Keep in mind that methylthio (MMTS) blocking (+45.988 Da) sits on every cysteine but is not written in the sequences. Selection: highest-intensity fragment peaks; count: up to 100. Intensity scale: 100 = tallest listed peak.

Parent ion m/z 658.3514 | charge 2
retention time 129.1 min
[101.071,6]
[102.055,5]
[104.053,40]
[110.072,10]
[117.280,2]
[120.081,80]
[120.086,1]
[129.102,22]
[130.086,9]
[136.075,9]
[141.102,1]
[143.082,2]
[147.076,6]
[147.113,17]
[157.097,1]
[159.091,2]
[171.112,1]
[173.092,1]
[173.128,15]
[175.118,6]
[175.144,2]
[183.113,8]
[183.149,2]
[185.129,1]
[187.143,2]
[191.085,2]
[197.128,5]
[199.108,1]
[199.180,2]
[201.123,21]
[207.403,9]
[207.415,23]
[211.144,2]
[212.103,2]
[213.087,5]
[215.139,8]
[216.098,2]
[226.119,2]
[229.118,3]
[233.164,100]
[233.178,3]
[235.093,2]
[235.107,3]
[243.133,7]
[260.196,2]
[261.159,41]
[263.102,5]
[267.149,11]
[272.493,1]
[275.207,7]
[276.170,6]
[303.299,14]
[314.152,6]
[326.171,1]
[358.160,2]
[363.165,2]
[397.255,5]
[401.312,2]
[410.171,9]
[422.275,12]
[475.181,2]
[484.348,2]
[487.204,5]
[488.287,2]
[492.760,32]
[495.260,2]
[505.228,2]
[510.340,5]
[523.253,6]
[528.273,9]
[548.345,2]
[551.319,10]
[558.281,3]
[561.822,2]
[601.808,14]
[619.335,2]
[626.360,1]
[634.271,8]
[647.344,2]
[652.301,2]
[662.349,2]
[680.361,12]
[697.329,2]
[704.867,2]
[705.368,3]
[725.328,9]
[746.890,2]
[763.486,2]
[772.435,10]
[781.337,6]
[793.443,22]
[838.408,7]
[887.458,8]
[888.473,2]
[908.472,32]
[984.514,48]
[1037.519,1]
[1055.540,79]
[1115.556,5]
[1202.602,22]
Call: IFFDIEEFKK
Estimated confidence: 0.99
PTMs: none
Elemental formula: C65H94N12O17
Matched intensity: 59%
Bond coverage: 9 of 9
From protein: LINE-1 type transposase domain-containing protein 1 (L1td1, Q587J6)
Protein positions: 757-766
Precursor neutral mass: 1314.688 Da
Order taken from the database: none
Labelled peaks: a2+ (233.164) | imm. F (120.081) | y8+ (1055.540) | b2+ (261.159) | y7+ (908.472) | y1-H2O+ (129.102) | y6+ (793.443) | y9+ (1202.602) | int. DI-CO (201.123) | y1+ (147.113) | y9++ (601.808) | y5+ (680.361) | y3+ (422.275) | y4+ (551.319) | y8++ (528.273) | y1-NH3+ (130.086) | int. FFD (410.171) | int. IE-CO (215.139) | int. IE (243.133) | y2+ (275.207) | int. FK (276.170) | b4+ (523.253) | int. DIEE (487.204) | int. FD (263.102) | imm. E (102.055) | int. DI (229.118) | int. FD-CO (235.107) | int. FDIE (505.228) | y5-H2O+ (662.349) | int. DIE (358.160) | a4+ (495.260)

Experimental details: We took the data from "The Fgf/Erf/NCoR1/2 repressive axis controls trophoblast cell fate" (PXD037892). Biological source: Mus musculus. Conditions of this sample: strain: TSGFP trophoblast stem cell line; material: trophoblast stem cells; genotype: Tbl1x-3xFlag overexpression; treatment: PD0325901; dose: 3 µM; extract: anti-FLAG co-immunoprecipitation of nuclear extract, on-bead digest; method: Q Exactive HF. Cleavage enzyme: trypsin. Fragmentation method: HCD.